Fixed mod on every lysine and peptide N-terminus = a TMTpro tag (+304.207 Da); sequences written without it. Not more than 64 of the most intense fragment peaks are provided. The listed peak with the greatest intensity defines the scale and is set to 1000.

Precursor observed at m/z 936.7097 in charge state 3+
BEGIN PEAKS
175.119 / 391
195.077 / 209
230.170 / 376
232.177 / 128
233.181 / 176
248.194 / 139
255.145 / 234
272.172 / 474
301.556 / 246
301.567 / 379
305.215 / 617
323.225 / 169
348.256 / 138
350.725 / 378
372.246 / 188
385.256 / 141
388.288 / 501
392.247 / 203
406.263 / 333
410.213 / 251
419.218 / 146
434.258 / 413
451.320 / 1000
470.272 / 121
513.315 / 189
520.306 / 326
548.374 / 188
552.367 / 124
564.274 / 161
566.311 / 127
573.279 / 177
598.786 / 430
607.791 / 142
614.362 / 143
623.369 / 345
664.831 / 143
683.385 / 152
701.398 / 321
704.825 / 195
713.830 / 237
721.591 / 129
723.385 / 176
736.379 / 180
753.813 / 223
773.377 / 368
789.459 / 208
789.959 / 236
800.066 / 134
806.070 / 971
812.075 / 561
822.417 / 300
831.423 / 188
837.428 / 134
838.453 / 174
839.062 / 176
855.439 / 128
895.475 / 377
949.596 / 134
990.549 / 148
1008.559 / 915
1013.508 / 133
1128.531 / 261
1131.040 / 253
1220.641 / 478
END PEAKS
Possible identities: {"TNS[+79.9663]S[+79.9663]DS[+79.9663]ERS[+79.9663]PDLGHSTQIPR": "probable"}
PTMs: phosphorylation on S3, phosphorylation on S4, phosphorylation on S6 and phosphorylation on S9 | Calculated monoisotopic mass: 2807.0928 Da | Precursor error: +5.2 ppm | Backbone bonds with an ion: 12 of 19 | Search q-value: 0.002 | Observed mass: 2807.107 Da
Explained peaks:
175.119 → y1
255.145 → y2-17
272.172 → y2
305.215 → whole tag
385.256 → y3
406.263 → b1
513.315 → y4
520.306 → b2
614.362 → y5
683.385 → y6-18
701.398 → y6
723.385 → y13-98^2+
838.453 → y7
895.475 → y8
990.549 → y9-18
1008.559 → y9
1220.641 → y11

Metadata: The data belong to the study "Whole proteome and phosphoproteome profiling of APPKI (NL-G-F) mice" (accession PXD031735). organism=Mus musculus. Sample conditions: material: brain. Cleavage enzyme: trypsin. Fragmentation by HCD; spectra measured on Q Exactive HF.